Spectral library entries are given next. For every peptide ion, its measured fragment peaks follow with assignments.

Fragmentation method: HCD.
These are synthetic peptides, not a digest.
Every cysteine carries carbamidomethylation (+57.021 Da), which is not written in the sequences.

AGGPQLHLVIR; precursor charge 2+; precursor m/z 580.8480
101.071 5 a2
110.071 5 immonium H
115.087 11
120.081 3
127.087 7 int. GP-CO
129.066 7 b2
129.103 3
141.066 2
147.113 2
155.081 8 int. GP
158.092 3 a3
172.108 6
175.119 33 y1
186.088 4 b3
197.128 2
198.123 5 int. PQ-CO
205.064 3
212.103 3 int. GGP
213.159 2 int. LV
218.149 2
223.155 2 int. LH-CO
226.119 28 int. PQ
229.130 4
233.059 4
234.124 3
240.097 2
243.141 2
251.150 9 int. LH
255.145 3 a4
262.118 3
265.130 3 b4-H2O
268.165 5
271.176 6 y2-NH3
283.140 15 b4
288.203 14 y2
300.166 11
304.097 2
311.207 2
319.210 8 y5^2+
332.210 2
339.202 11 int. PQL
340.161 5 int. GGPQ
345.155 2
350.217 4 int. HLV
351.201 3
362.182 2
364.233 4 int. LHL
366.177 3
368.227 4
375.753 2 y6^2+
376.161 2
379.200 3 b8-NH3^2+
387.271 23 y3
394.171 7 b5-NH3
396.225 3 int. GPQL
408.225 2
411.198 8 b5
425.251 2
430.776 3
431.269 11 y7-NH3^2+
439.783 3 y7^2+
453.247 3
463.304 5 int. LHLV
470.789 17
475.264 2
476.260 3 int. PQLH
479.257 6
488.309 31 y8^2+
496.288 5 a6
500.355 40 y4
505.286 2
507.254 3 b6-NH3
508.305 2 y9-NH3^2+
516.819 19 y9^2+
524.283 3 b6
533.283 3
536.816 5 y10-NH3^2+
545.331 16 y10^2+
563.331 2
572.335 2 parent-NH3^2+
590.293 3
620.386 4 y5-NH3
633.347 4 a7
637.414 100 y5
661.340 7 b7
733.471 2 y6-NH3
746.427 3 a8
750.498 53 y6
760.482 2
774.423 5 b8
787.434 3
858.477 2
861.528 9 y7-NH3
873.488 4 b9
878.556 24 y7
889.526 3
929.518 3
975.609 7 y8
1032.628 3 y9
1089.655 2 y10
Certainty: 0.99

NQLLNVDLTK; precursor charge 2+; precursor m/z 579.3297
115.050 6
129.066 1
129.102 4 y1-H2O
130.086 3 y1-NH3
132.077 55
147.113 10 y1
181.061 3
184.072 6
186.124 2 int. NV-CO
197.128 2
198.087 5
199.179 2 int. LL-CO
209.056 15
214.119 5 int. NV
214.153 2 int. QL-CO
215.115 5 a2
225.099 3 b2-H2O
226.082 47 b2-NH3
227.176 2 int. LL
228.134 5 int. LN
229.118 2 int. DL
230.150 3 y2-H2O
242.150 2 int. QL
243.109 100 b2
248.160 18 y2
252.132 2
277.118 2
280.129 8
293.160 6
294.144 6
297.156 4
305.113 3
311.171 6
321.156 8
322.139 11
327.203 1 int. LNV
328.194 3 a3
329.146 9 int. NVD
330.167 2 int. DLT
338.177 3
339.166 12 b3-NH3
341.218 5 int. LLN
343.234 1 y3-H2O
356.193 42 b3
361.244 20 y3
365.218 3
383.230 1
401.738 1 y7^2+
407.229 2
412.293 1
425.199 2
434.242 2
435.228 2
440.292 2
442.229 10 int. LNVD
452.253 2 b4-NH3
456.241 2
458.263 3 y4-H2O
469.275 3 b4
476.271 25 y4
510.293 1
513.304 12 y9-H2O^2+
525.264 2
527.316 3
538.290 3
543.277 3
544.784 2
548.292 2
549.269 2
551.318 1
553.297 3
553.792 9
555.314 10
557.333 2 y5-H2O
561.812 11
562.307 15
570.328 1 parent-H2O^2+
575.339 19 y5
638.352 3
639.337 2
647.346 1
651.372 2
656.361 4
668.398 3
671.368 3 y6-H2O
672.357 5 y6-NH3
689.383 61 y6
700.351 3
762.381 1
769.445 1
784.461 3 y7-H2O
785.445 3 y7-NH3
802.467 95 y7
812.450 4
813.436 3
897.547 3 y8-H2O
915.551 83 y8
925.533 3
1026.583 4 y9-NH3
1053.594 13
Certainty: 0.99

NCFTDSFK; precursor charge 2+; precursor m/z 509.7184
102.055 8
110.071 14
115.050 17
116.016 5
120.071 4
120.081 77 immonium F
125.035 6
129.102 47 y1-H2O
130.086 29 y1-NH3
132.077 91
133.043 18 immonium C(cam)
136.076 34
139.050 4
141.065 5
141.102 4
147.113 57 y1
157.060 4
158.092 8
171.112 4
173.128 16
175.119 14
182.878 4
183.112 4
189.102 4
201.123 32
205.040 4
207.113 11 int. SF-CO
213.031 7
213.087 4
217.081 8 int. TD
221.128 5 int. FT-CO
227.081 14
230.059 8
235.108 7 int. SF
240.136 4
241.027 5
247.086 11 a2
249.123 13 int. FT
249.158 7
255.077 7
258.054 10 b2-NH3
263.084 5
269.091 21
273.069 5
275.080 29 b2
276.170 4 y2-H2O
280.110 17
286.109 10
290.114 5
294.181 40 y2
297.086 4
301.064 9
301.187 10
304.115 18 int. TDS
308.109 4
313.131 4
314.113 8
318.089 10
328.152 5
331.142 6
346.085 5
346.136 6
360.097 4
363.203 4 y3-H2O
364.151 7 int. FTD
368.668 5
377.128 7
381.213 65 y3
398.133 4
405.178 7
415.158 4
423.188 5
433.169 15
435.669 4
438.183 9
447.189 20
451.182 13 int. FTDS
457.254 4
462.690 4
478.229 9 y4-H2O
485.170 4
489.988 3
496.240 42 y4
513.164 6
579.276 8 y5-H2O
580.245 4
582.173 4
597.287 100 y5
607.279 4
636.117 4
710.406 5
726.350 7 y6-H2O
729.624 4
735.450 4
744.354 65 y6
746.160 4
816.320 4
904.399 8
914.378 6
922.472 5
Certainty: 0.99